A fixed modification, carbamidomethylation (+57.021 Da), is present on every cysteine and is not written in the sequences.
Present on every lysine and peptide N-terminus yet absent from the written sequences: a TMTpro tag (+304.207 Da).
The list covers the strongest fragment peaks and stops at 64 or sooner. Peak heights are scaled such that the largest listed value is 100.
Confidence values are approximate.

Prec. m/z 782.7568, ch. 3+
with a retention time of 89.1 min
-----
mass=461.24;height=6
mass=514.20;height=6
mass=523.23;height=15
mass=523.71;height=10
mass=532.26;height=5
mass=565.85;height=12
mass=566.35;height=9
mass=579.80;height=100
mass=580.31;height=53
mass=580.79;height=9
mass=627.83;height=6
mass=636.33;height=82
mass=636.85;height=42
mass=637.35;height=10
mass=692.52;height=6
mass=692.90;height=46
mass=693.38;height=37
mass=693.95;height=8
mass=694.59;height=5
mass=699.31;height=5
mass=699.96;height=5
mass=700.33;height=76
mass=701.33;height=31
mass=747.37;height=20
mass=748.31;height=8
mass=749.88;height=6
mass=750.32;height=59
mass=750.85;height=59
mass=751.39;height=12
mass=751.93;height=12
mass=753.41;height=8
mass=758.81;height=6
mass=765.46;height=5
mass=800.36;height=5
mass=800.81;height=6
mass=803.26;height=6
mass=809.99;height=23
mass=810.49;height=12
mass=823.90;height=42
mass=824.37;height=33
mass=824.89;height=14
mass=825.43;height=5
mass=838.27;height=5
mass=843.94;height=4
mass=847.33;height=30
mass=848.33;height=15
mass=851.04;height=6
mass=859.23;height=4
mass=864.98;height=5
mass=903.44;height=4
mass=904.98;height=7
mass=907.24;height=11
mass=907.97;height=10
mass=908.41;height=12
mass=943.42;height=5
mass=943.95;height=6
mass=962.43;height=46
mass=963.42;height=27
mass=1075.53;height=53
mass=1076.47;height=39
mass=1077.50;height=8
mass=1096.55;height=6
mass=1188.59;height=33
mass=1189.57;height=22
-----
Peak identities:
579.80: b8^2
636.33: b9^2
700.33: y8
750.32: b11^2
1075.53: y11
692.90: b10^2
962.43: y10
823.90: b12^2
1076.47: y11 isotope
1188.59: y12
701.33: y8 isotope
847.33: y9
963.42: y10 isotope
1189.57: y12 isotope
747.37: b4
523.23: b7^2
848.33: y9 isotope
907.97: b14^2
748.31: b4 isotope
514.20: y6-H2O
461.24: y5
800.36: y16^2
532.26: y6
943.42: b15^2
699.31: y14-H2O^2
843.94: y17^2
903.44: a6
Plausible peptides:
#1 AHFSPSNIILDFPAAGSAAR, probability 99%
PTMs: only the fixed ones; Precursor error: +1.4 ppm; Bond coverage: 10 of 19; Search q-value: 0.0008; Neutral mass: 2345.249 Da; Order not fixed by the main ion series: A1-F3, P5-N7, P13-A14, G16-R20

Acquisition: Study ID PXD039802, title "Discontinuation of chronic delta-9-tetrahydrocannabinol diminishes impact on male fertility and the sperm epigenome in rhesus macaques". Taxon: Macaca mulatta. Experimental condition: run type: fraction series; material: seminal fluid; mixed conditions: pre-THC, moderate THC, heavy THC and post-discontinuation samples plus pooled reference. Proteolysis was carried out with trypsin. The instrument in this experiment was Orbitrap Fusion. Expect fragment mass errors of up to 0.5 m/z.